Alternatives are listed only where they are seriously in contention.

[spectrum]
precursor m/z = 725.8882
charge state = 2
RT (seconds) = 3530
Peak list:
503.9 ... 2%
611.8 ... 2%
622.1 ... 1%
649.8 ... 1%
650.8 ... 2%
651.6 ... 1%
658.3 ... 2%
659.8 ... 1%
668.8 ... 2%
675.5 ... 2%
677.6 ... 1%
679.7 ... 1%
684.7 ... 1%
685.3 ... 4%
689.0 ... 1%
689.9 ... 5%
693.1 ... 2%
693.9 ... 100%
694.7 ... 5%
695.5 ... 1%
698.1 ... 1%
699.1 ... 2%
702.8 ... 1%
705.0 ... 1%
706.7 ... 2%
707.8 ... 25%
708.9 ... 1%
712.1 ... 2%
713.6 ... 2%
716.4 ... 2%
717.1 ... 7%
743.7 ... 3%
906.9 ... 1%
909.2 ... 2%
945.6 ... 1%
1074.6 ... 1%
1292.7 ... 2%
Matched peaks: prec-H2O^2 at 717.1
First choice: (+229.16)-M(+15.99)EAAQNQGK(+229.16) (confidence 0.90)
Mods: a TMT 6/10/11-plex tag on the N-terminus, oxidation on M1 and a TMT 6/10/11-plex tag on K9
Calculated monoisotopic mass: 1449.7652 Da
Mass error: -2.3 ppm
Explained intensity: 4%
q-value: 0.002
Protein match: Ribosome-binding protein 1 (Rrbp1, F1M853)
Position in protein: 542-550
Taxon: Rattus norvegicus
Observed mass: 1449.762 Da
Stretches of unproven order: M1-K9

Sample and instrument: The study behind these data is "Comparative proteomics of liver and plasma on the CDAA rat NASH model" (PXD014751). Biological source: Rattus norvegicus. Protein digestion was performed with trypsin. The mass spectrometer used was Orbitrap Fusion Lumos, with CID as the fragmentation method. Fragments were measured at unit resolution, so match them within 0.5 m/z.